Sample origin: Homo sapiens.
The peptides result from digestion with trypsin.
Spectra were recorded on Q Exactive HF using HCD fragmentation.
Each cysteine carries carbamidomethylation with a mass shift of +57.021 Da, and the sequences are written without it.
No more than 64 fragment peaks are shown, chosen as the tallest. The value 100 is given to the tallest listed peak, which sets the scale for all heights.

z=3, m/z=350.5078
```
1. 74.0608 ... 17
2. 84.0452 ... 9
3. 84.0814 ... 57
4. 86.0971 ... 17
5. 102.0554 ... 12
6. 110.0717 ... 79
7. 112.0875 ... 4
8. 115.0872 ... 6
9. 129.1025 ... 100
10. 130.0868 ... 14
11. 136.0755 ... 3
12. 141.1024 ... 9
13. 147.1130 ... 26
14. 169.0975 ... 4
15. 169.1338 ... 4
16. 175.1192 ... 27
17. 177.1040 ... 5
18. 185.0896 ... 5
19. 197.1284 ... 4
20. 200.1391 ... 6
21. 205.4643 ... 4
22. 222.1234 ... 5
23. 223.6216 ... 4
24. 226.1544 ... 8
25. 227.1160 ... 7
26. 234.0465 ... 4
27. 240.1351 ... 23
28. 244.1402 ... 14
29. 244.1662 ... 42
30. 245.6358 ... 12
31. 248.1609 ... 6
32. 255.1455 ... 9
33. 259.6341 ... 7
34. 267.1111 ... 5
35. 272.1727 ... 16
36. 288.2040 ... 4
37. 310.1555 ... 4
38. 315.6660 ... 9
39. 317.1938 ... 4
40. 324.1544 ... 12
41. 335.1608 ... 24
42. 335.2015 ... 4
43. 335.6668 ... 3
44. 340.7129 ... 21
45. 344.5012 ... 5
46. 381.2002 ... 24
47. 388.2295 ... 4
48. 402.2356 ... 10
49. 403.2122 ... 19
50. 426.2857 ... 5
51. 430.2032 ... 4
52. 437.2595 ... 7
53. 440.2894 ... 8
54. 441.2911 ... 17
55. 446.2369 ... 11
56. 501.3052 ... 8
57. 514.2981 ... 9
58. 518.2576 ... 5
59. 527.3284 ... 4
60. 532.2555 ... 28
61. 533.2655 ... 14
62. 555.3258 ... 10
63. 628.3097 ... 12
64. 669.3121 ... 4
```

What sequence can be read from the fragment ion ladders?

For precursor m/z 350.5078 and charge 3+: neutral mass 1048.502 Da.

y series from the C-terminal end, starting value H2O + H+ (19.018):
y1 175.1192: +156.1014 = R
y2 272.1727: +97.0535 = P
y3 403.2122: +131.0395 = M
y4 532.2555: +129.0433 = E
y5 669.3121: +137.0566 = H
Delta mass, final y ion to intact peptide (MH+): 380.20 = a gap (residues unknown)

b ions, from the N-terminus, starting at a proton (1.007):
b2 244.1402: +243.1329 = possibly D + K, or R + S
b3 381.2002: +137.0600 = H
b4 518.2576: +137.0574 = H

That gives <gap 243.1329>HHEMPR; these steps do not settle the rest.

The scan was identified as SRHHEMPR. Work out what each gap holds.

The gap of 243.1329 is SR, calculated 243.133.
Peptide mass: 1048.498 Da (calculated).

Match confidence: 99%
Peak assignments: 84.0452 (Imm-E-18); 102.0554 (Imm-E); 110.0717 (Imm-H); 112.0875 (Imm-R-17); 175.1192 (y1); 227.1160 (b2-17); 244.1402 (b2); 255.1455 (y2-17); 259.6341 (b4^2+); 272.1727 (y2); 324.1544 (b5^2+); 335.1608 (y5^2+); 344.5012 (parent-18^3+); 381.2002 (b3); 403.2122 (y3); 518.2576 (b4); 532.2555 (y4); 669.3121 (y5)